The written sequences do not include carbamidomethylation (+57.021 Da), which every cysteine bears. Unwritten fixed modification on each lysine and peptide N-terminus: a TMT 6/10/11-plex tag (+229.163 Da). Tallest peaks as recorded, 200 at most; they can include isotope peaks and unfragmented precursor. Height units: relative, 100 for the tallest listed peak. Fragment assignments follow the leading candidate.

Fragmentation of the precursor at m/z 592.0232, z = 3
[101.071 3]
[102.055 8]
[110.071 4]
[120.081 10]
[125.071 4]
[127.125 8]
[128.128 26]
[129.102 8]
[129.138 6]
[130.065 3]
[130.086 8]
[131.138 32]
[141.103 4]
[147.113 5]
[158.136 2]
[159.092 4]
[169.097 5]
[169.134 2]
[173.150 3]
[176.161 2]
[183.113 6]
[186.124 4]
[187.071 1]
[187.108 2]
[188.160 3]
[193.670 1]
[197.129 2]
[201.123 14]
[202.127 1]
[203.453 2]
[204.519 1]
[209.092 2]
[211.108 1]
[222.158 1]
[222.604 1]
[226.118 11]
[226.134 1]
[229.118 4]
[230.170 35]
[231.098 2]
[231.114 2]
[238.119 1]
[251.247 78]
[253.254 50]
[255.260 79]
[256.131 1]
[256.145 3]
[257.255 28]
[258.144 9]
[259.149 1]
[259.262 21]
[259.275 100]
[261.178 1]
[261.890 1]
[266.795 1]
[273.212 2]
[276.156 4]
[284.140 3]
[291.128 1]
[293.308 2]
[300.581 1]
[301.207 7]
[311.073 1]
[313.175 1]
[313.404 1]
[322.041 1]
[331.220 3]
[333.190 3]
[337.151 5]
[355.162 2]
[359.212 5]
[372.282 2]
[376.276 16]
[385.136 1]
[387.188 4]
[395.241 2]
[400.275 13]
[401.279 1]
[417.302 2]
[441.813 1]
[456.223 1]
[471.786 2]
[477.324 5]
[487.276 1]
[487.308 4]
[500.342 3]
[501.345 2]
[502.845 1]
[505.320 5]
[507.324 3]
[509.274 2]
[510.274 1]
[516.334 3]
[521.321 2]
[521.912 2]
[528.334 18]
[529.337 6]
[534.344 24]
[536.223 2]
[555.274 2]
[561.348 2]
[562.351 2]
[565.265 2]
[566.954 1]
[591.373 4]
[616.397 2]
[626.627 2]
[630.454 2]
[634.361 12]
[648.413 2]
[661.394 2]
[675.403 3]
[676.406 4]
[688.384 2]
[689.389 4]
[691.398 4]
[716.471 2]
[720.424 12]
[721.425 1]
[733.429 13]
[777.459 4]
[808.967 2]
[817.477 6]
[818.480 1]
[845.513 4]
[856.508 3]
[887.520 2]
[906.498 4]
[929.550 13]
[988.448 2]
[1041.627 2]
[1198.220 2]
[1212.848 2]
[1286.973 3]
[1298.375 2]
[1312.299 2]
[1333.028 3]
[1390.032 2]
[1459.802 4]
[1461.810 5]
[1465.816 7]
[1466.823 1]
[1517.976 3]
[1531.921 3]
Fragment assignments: 376.276 (y1) | 505.320 (y2) | 634.361 (y3) | 733.429 (y4) | 929.550 (y6) | 359.212 (b1) | 716.471 (b2) | 845.513 (b3) | 471.786 (b4(2+)) | 1041.627 (b5) | 521.321 (b5(2+)) | 487.308 (y2-H2O) | 331.220 (a1) | 102.055 (imm. E) | 230.170 (intact tag) | 127.125 (reporter ion) | 128.128 (reporter ion) | 129.138 (reporter ion) | 131.138 (reporter ion)
Candidates:
1. EKEPVVEEK, 0.90
Chemical formula: C71[13C]12H139N14[15N]3O24; Calculated monoisotopic mass: 1773.0493 Da; Precursor mass error: -0.8 ppm; Matched intensity: 21%; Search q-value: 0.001; Precursor neutral mass: 1773.048 Da

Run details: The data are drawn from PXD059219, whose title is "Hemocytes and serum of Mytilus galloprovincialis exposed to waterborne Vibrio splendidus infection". The specimen is from Mytilus galloprovincialis. The sample: run type: fraction series; material: hemocytes; tmt mix: 5 control and 5 Vibrio splendidus infected pools; fraction: high pH fraction 3. Digestion enzyme: trypsin. Mass spectrometer: LTQ Orbitrap Elite.